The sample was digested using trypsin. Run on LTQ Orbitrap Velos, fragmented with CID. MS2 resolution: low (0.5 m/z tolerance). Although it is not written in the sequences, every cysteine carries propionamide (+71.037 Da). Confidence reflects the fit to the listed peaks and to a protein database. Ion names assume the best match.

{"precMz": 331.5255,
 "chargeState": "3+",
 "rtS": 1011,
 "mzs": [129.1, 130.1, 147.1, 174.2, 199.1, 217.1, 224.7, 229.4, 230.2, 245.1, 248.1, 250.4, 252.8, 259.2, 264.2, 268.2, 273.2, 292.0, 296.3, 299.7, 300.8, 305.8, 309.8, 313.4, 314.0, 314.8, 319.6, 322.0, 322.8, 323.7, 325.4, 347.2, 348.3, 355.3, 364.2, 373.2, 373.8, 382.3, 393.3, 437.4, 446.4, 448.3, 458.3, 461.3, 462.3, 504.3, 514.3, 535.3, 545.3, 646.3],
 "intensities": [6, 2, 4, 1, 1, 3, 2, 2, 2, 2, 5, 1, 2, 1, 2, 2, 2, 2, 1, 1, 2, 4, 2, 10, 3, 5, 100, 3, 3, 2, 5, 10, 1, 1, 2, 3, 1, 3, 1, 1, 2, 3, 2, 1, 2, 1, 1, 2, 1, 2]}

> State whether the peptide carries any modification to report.
Negative.

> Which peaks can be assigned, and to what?
347.2 [y3]; 129.1 [y1-H2O]; 248.1 [y2]; 147.1 [y1]; 382.3 [y7^2]; 448.3 [y4]; 273.2 [b5^2]; 446.4 [y8^2]; 224.7 [y4^2]; 268.2 [y5^2]

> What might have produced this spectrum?
TKVESTVTK, probability 0.99

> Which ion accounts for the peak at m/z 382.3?
The peak at m/z 382.3 is the ion y7^2, which here means the last 7 residues (VESTVTK), charge 2+.

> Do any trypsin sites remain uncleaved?
Cleavage was missed after K2, for a total of 1.

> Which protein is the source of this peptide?
PTS system, glucose-specific IIBC component (ptsG-BC, Q183A0), residues 504 to 512.